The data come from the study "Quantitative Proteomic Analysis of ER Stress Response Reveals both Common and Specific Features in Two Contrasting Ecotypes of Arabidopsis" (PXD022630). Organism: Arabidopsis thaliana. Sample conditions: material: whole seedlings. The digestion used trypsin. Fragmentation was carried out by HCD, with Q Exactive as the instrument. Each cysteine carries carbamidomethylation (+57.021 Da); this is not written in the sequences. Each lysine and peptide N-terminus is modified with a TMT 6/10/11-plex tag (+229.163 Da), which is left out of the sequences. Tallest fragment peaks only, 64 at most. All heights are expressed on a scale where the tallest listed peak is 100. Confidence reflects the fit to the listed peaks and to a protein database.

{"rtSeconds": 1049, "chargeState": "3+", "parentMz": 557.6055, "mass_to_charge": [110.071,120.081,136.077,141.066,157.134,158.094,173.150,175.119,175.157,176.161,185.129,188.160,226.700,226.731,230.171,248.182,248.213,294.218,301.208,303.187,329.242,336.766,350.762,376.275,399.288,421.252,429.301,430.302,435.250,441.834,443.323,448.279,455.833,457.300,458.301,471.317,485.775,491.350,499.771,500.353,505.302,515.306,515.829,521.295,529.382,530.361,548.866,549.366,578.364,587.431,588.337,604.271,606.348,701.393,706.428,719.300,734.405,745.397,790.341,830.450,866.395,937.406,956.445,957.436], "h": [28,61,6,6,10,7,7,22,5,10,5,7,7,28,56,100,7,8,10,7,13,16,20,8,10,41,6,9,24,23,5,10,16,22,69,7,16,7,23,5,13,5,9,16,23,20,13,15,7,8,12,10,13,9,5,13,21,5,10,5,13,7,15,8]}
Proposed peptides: {"AFGTQFADENGER": "90%"}
Monoisotopic mass: 1669.7899 Da
Share of listed intensity explained: 26%
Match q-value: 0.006
Precursor neutral mass: 1669.795 Da
Labelled peaks: 175.119 [y1] | 604.271 [y5] | 719.300 [y6] | 790.341 [y7] | 937.406 [y8] | 301.208 [b1] | 448.279 [b2] | 505.302 [b3] | 606.348 [b4] | 734.405 [b5] | 158.094 [y1-NH3] | 588.337 [b4-H2O] | 120.081 [immonium F] | 230.171 [intact tag]